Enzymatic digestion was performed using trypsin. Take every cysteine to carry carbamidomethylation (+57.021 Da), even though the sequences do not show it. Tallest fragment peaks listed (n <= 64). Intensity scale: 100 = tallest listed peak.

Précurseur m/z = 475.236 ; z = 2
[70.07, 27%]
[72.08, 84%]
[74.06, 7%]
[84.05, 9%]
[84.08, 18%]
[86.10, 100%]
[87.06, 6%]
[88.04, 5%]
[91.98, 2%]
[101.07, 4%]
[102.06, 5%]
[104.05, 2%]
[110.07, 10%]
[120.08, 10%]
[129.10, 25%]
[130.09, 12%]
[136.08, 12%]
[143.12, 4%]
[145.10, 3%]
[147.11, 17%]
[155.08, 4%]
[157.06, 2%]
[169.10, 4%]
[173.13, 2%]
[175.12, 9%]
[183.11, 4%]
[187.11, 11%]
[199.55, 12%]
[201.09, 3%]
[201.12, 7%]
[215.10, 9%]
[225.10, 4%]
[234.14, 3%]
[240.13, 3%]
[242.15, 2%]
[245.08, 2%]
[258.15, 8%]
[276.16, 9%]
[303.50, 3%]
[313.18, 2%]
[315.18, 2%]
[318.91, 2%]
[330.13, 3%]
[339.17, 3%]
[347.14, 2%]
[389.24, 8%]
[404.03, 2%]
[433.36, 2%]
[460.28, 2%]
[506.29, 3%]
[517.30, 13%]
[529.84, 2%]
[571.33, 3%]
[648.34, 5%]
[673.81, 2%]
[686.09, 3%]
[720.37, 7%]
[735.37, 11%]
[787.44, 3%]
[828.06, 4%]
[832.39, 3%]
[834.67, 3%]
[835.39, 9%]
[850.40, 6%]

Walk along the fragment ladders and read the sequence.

The precursor ion at m/z 475.236 carries charge 2+, so its neutral mass is 948.457 Da.

y series, reading in from the C-terminus, initial value water plus a proton (19.018):
y1 147.11: +128.09 = K
y2 276.16: +129.05 = E
y3 389.24: +113.08 = L/I
y4 460.28: +71.04 = A
y5 517.30: +57.02 = G
y6 648.34: +131.04 = M
y7 735.37: +87.03 = S
y8 850.40: +115.03 = D
Interval from the last y ion to the full peptide (MH+): 99.06 = V

The peptide VDSMGALEK is the match, with a theoretical mass of 948.459 Da. The steps do not tell L from I, so the letters chosen there are not shown by the ladders.

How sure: 99%
Fragment annotation:
imm V	72.08
imm E-H2O	84.05
imm K-NH3	84.08
imm L/I	86.10
imm D	88.04
imm E	102.06
imm M	104.05
y(1)-H2O	129.10
y(1)-NH3	130.09
y(1)	147.11
a(2)	187.11
b(2)	215.10
int. GAL	242.15
y(2)-H2O	258.15
y(2)	276.16
int. SMGA	347.14
y(3)	389.24
y(4)	460.28
y(5)	517.30
y(6)	648.34
y(7)	735.37
y(8)-H2O	832.39
y(8)	850.40